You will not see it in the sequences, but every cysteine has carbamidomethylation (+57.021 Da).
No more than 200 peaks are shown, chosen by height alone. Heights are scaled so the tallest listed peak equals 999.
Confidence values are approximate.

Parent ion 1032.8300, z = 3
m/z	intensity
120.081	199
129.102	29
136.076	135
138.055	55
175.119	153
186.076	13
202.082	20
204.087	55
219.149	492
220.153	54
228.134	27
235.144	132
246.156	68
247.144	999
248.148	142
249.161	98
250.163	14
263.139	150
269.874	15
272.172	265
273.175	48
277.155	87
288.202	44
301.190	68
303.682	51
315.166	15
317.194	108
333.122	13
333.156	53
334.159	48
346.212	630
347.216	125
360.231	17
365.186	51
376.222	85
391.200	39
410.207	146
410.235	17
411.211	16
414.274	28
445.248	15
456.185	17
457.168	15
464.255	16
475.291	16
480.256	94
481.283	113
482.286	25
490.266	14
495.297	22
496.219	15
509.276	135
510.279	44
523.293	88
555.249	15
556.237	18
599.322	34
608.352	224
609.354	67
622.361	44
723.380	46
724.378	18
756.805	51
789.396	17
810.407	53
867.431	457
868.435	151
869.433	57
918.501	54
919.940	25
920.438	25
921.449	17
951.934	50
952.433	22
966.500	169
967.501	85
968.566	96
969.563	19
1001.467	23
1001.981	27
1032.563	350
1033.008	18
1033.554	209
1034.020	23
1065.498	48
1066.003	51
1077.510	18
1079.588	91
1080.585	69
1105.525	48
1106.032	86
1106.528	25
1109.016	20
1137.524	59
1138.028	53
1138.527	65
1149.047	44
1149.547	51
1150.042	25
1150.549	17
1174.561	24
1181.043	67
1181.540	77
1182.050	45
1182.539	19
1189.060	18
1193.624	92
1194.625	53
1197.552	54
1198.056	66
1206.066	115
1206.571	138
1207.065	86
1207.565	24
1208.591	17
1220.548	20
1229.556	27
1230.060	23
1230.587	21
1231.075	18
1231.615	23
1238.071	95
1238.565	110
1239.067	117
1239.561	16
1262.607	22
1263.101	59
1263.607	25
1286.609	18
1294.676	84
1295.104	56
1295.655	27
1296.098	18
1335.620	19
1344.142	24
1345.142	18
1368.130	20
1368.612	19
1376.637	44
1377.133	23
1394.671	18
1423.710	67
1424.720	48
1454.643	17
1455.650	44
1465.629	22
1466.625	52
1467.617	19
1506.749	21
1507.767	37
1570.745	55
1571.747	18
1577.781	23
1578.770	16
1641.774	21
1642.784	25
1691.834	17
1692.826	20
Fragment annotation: 120.081: F immonium, 136.076: Y immonium, 175.119: y(1), 202.082: int. NS, 219.149: a(2), 220.153: a(2) iso1, 228.134: int. IN, 235.144: int. VY-CO, 246.156: y(2), 247.144: b(2), 248.148: b(2) iso1, 249.161: int. YI-CO, 250.163: int. YI-CO iso1, 263.139: int. VY, 277.155: int. YI, 315.166: int. INS, 317.194: y(3), 333.122: int. M[Oxidation]NA, 346.212: b(3), 347.216: b(3) iso1, 376.222: int. VYI, 391.200: int. YIN, 410.207: int. FVY, 411.211: int. FVY iso1, 480.256: y(4), 481.283: a(4), 482.286: a(4) iso1, 490.266: int. VYIN, 509.276: b(4), 510.279: b(4) iso1, 523.293: int. FVYI, 608.352: y(5), 609.354: y(5) iso1, 622.361: b(5), 723.380: y(6), 724.378: y(6) iso1, 810.407: y(7), 867.431: y(8), 868.435: y(8) iso1, 869.433: y(8) iso2, 919.940: y(17)-CH4SO++, 920.438: y(17)-CH4SO++ iso1, 951.934: y(17)++, 952.433: y(17)++ iso1, 966.500: y(9), 967.501: y(9) iso1, 1001.467: y(18)++, 1065.498: y(20)++, 1066.003: y(20)++ iso1, 1079.588: y(10), 1080.585: y(10) iso1, 1105.525: y(22)-CH4SO++, 1106.032: y(22)-CH4SO++ iso1, 1106.528: y(22)-CH4SO++ iso2, 1109.016: y(21)++, 1137.524: y(22)++, 1138.028: y(22)++ iso1, 1138.527: y(22)++ iso2, 1149.047: y(23)-CH4SO++, 1149.547: y(23)-CH4SO++ iso1, 1150.042: y(23)-CH4SO++ iso2, 1150.549: y(23)-CH4SO++ iso3, 1181.043: y(23)++, 1181.540: y(23)++ iso1, 1182.050: y(23)++ iso2, 1193.624: y(11), 1194.625: y(11) iso1, 1206.066: y(24)-CH4SO++, 1206.571: y(24)-CH4SO++ iso1, 1207.065: y(24)-CH4SO++ iso2, 1207.565: y(24)-CH4SO++ iso3, 1229.556: y(24)-NH3++, 1230.060: y(24)-NH3++ iso1, 1238.071: y(24)++, 1238.565: y(24)++ iso1, 1239.067: y(24)++ iso2, 1239.561: y(24)++ iso3, 1294.676: y(12), 1423.710: y(13), 1424.720: y(13) iso1, 1506.749: y(14)-CH4SO, 1570.745: y(14), 1571.747: y(14) iso1, 1577.781: y(15)-CH4SO, 1641.774: y(15), 1642.784: y(15) iso1, 1691.834: y(16)-CH4SO, 1692.826: y(16)-CH4SO iso1
Peptide candidates:
- VFVYINSGSGAVM[Oxidation]NAM[Oxidation]ETNLVGSDKYAAR (confidence 0.99)
Elemental formula: C133H210N36O45S2 | Calculated monoisotopic mass: 3095.4692 Da | Error: -0.3 ppm | Explained intensity: 74% | Cleavages seen: 25 of 28 | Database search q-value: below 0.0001 | Protein match: Integrin alpha-4 (ITGA4, P13612) | Residues: 339-367 | Species: Homo sapiens | Observed mass: 3095.468 Da

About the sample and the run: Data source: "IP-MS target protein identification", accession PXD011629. Sample details: material: SDS-PAGE gel band of immunoprecipitate; treatment: immunoprecipitation with monoclonal antibody; extract: antibody pull-down, in-gel digest. Protease used: trypsin. The experiment used HCD for fragmentation.